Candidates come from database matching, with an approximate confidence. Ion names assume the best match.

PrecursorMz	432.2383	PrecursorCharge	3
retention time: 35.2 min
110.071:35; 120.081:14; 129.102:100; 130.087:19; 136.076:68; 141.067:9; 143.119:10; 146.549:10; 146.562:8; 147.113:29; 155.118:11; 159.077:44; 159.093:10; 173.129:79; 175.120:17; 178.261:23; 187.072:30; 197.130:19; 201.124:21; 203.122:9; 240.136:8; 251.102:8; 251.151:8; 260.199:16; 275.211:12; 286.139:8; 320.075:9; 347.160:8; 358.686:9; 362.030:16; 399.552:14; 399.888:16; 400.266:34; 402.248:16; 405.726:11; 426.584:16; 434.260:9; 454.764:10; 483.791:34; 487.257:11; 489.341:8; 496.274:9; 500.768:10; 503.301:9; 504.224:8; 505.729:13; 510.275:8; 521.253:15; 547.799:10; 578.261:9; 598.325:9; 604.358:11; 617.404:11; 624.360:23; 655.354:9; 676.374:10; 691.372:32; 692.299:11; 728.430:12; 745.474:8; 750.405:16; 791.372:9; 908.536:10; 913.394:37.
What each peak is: 147.11 -> y1 | 275.21 -> y2 | 489.34 -> y4 | 617.40 -> y5 | 745.47 -> y6 | 908.54 -> y7 | 454.76 -> y7 2+ | 547.80 -> y9 2+ | 201.12 -> b2 | 129.10 -> y1-H2O | 130.09 -> y1-NH3 | 728.43 -> y6-NH3 | 173.13 -> a2 | 286.14 -> int(VAD) | 136.08 -> Y immonium
Putative peptide: TVADYQQTIKK (confidence 0.99)
Modifications: none | Molecular formula: C57H95N15O19 | Share of listed intensity explained: 35% | Bond coverage: 7 of 10 | From protein: Dynactin subunit 1 (DCTN1, Q14203) | Position in protein: 509-519 | Order not fixed by the main ion series: T1-V2, A3-D4, T8-I9

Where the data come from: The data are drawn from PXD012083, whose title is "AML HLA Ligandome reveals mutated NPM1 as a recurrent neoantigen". Sample: Homo sapiens. Sample details: clinical group: acute myeloid leukemia; extract: HLA-bound peptides (immunoprecipitation). The samples were not digested with a protease. Method used for fragmentation: HCD.